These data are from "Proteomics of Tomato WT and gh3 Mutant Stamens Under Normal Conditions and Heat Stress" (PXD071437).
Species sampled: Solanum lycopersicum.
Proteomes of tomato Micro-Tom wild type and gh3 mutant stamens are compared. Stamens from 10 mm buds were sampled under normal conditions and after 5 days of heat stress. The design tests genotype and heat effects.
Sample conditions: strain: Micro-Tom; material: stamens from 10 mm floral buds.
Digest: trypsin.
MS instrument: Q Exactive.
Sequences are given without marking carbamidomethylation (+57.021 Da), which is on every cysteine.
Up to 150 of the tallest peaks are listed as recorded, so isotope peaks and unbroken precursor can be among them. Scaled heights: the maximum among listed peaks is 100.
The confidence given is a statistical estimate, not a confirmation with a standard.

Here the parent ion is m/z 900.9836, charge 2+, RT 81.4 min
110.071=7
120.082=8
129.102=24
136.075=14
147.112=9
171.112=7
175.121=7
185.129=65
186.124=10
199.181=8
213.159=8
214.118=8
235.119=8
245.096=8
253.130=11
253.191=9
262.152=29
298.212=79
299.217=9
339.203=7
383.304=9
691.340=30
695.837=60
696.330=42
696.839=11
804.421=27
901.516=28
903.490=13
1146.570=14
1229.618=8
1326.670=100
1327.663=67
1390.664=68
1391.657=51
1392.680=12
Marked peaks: 175.121: y1, 262.152: y2, 691.340: y7, 804.421: y8, 903.490: y9, 1146.570: y11, 1390.664: y13, 695.837: y13^2+, 185.129: b2, 298.212: b3, 1229.618: y12-64, 1326.670: y13-64, 171.112: internal-LG, 213.159: internal-VL, 245.096: internal-PM(ox), 299.217: b3 isotope, 1327.663: y13-64 isotope, 1391.657: y13 isotope
First choice: IAIIPM(ox)QDVLGLGSDSR [confident, 99%]
Modifications: oxidation on M6
Elemental formula: C77H133N21O26S
Calculated monoisotopic mass: 1799.9451 Da
Error: +4.2 ppm
From protein: 4-alpha-glucanotransferase (LOC101250983, A0A3Q7GX01)
Neutral mass: 1799.953 Da
Residues the ladder does not order: I1-A2, P5-M6, Q7-D8, G11-D15